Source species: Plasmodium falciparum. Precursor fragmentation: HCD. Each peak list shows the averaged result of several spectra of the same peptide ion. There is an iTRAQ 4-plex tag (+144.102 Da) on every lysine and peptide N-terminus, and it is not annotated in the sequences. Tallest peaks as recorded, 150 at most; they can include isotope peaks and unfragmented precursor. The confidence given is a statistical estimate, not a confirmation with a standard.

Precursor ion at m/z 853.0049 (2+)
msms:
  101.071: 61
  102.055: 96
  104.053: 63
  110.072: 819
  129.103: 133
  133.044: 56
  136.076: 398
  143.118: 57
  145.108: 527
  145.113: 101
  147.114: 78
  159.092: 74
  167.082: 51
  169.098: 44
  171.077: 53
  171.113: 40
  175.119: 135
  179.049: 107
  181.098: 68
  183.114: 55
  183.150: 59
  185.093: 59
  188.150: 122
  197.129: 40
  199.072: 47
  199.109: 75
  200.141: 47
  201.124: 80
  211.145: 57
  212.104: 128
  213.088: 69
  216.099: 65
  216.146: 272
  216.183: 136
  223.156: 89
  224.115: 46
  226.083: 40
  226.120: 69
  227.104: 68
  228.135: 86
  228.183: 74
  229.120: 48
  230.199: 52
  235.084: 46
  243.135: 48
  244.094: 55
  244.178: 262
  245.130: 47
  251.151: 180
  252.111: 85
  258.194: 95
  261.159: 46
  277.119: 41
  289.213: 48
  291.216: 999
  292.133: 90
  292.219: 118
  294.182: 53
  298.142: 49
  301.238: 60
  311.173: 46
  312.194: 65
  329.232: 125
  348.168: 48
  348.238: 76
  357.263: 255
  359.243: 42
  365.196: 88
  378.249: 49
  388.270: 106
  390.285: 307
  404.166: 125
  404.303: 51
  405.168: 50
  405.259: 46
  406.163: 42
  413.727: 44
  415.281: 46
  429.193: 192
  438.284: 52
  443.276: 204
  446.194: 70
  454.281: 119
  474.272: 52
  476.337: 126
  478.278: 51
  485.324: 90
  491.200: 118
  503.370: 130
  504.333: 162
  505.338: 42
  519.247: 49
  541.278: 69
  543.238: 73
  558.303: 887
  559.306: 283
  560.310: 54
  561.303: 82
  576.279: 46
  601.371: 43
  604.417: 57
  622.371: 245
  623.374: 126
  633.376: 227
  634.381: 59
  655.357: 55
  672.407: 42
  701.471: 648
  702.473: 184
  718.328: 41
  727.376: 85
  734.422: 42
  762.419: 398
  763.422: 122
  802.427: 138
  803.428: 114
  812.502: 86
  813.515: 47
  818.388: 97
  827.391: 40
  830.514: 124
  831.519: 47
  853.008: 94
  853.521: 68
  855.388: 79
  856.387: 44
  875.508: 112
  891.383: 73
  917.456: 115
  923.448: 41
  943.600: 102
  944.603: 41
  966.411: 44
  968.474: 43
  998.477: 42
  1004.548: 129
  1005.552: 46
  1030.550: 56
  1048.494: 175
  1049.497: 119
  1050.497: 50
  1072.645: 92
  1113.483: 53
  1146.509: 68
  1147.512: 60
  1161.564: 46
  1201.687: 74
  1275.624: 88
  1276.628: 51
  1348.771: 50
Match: VLFEEIEPTLVK (confidence 0.99)
PTMs: only the fixed ones | Chemical formula: C75[13C]6H133N15[15N]2O22 | Protein: Structural maintenance of chromosomes protein 2 (MAL13P1.96, Q8IED2) | Location: 199-210 | Stretches of unproven order: none
Peaks accounted for: 291.216 (y1 +K), 390.285 (y2 +V), 503.370 (y3 +L), 604.417 (y4 +T), 701.471 (y5 +P), 830.514 (y6 +E), 943.600 (y7 +I), 1072.645 (y8 +E), 1201.687 (y9 +E), 244.178 (b1 +V), 357.263 (b2 +L), 504.333 (b3 +F), 633.376 (b4 +E), 762.419 (b5 +E), 875.508 (b6 +I), 1004.548 (b7 +E), 812.502 (y6-H2O), 216.183 (a1), 476.337 (a3), 734.422 (a5), 853.008 (precursor²⁺), 294.182 (int PTL-H2O), 312.194 (int PTL), 406.163 (int FEE), 519.247 (int LFEE), 102.055 (imm. E), 145.108 (whole tag), 292.219 (y1 isotope), 505.338 (b3 isotope), 634.381 (b4 isotope), 702.473 (y5 isotope), 763.422 (b5 isotope), 813.515 (y6-H2O isotope), 831.519 (y6 isotope), 853.521 (precursor²⁺ isotope), 944.603 (y7 isotope), 1005.552 (b7 isotope)